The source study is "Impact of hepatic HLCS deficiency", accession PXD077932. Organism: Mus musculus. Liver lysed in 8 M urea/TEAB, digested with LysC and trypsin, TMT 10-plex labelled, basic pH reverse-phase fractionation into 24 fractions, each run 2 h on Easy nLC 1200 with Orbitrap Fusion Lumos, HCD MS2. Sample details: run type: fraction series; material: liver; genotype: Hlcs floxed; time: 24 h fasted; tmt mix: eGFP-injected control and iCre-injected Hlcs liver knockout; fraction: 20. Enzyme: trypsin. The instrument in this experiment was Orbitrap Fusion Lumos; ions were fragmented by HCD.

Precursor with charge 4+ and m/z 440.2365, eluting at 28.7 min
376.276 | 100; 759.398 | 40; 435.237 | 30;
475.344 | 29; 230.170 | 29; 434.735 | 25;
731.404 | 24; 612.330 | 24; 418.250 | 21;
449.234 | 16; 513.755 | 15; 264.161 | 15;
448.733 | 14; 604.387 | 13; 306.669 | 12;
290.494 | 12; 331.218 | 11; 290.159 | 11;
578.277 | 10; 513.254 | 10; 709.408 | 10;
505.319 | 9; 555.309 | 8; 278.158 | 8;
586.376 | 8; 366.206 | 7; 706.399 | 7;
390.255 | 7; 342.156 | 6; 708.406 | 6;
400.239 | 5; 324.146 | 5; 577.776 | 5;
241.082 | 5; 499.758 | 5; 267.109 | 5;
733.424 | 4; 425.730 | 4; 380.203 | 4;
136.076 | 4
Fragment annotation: 376.276 is y1 +K[TMT6plex], 475.344 is y2 +V, 604.387 is y3 +E, 733.424 is y4 +E, 331.218 is b1 +[TMT6plex]-T, 418.250 is b2 +S, 555.309 is b3 +H, 278.158 is b3^2+, 612.330 is b4 +G, 306.669 is b4^2+, 759.398 is b5 +F, 380.203 is b5^2+, 448.733 is b6^2+ +H, 513.254 is b7^2+ +E, 577.776 is b8^2+ +E, 586.376 is y3-H2O, 400.239 is b2-H2O, 390.255 is a2, 731.404 is a5, 267.109 is internal HE, 342.156 is internal HGF, 230.170 is intact tag, 449.234 is b6^2+ 13C
Ranking:
1. [TMT6plex]-TSHGFHEEEVK[TMT6plex] (confidence 99%)
Modifications: a TMT 6/10/11-plex tag on the N-terminus and a TMT 6/10/11-plex tag on K11; Precursor error: +1.1 ppm; Explained intensity: 69%; Backbone bonds with an ion: 10 of 10; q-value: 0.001; Organism: Mus musculus; Order taken from the database: none